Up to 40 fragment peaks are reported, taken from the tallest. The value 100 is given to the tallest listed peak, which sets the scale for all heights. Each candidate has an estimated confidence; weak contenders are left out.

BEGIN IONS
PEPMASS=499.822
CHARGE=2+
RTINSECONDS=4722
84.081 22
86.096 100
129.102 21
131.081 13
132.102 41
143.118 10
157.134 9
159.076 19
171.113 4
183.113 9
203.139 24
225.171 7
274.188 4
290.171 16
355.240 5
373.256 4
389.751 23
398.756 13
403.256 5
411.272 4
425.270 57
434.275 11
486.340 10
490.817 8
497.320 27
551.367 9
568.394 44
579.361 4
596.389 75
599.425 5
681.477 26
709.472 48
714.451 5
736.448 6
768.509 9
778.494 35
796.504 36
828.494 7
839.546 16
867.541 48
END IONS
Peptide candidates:
1. RILGGVISAI: 99%
Mods: none; Monoisotopic mass: 997.6284 Da; Matched intensity: 85%; Bonds covered: 5 of 9; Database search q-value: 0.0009; Source protein: Calpain small subunit 1 (CAPNS1, P04632); Protein positions: 60-69; Precursor neutral mass: 997.629 Da
Labelled peaks: 86.096 is L/I immonium | 131.081 is internal SA-CO | 132.102 is y1 | 143.118 is internal LG-CO | 159.076 is internal SA | 171.113 is internal LG | 203.139 is y2 | 290.171 is y3 | 355.240 is b7^2 | 389.751 is b8-H2O^2 | 398.756 is b8^2 | 403.256 is y4 | 425.270 is b9-H2O^2 | 434.275 is b9^2 | 490.817 is parent-H2O^2 | 497.320 is b5 | 568.394 is a6 | 579.361 is b6-NH3 | 596.389 is b6 | 681.477 is a7 | 709.472 is b7 | 768.509 is a8 | 778.494 is b8-H2O | 796.504 is b8 | 839.546 is a9 | 867.541 is b9

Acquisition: Sample from Homo sapiens. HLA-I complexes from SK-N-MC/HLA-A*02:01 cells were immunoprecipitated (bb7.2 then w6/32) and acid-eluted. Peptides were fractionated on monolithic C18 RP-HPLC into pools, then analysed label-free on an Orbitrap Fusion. Conditions of this sample: run type: fraction series; strain: SK-N-MC expressing HLA-A*02:01; material: cells; health: Ewing sarcoma; treatment: interferon gamma; dose: 100 IU/mL; time: 24 h; extract: HLA class I peptides (bb7.2 immunoprecipitation); fraction: 7. Peptides analyzed as is, no protease digest. Tandem mass spectra were obtained on Orbitrap Fusion by means of HCD fragmentation.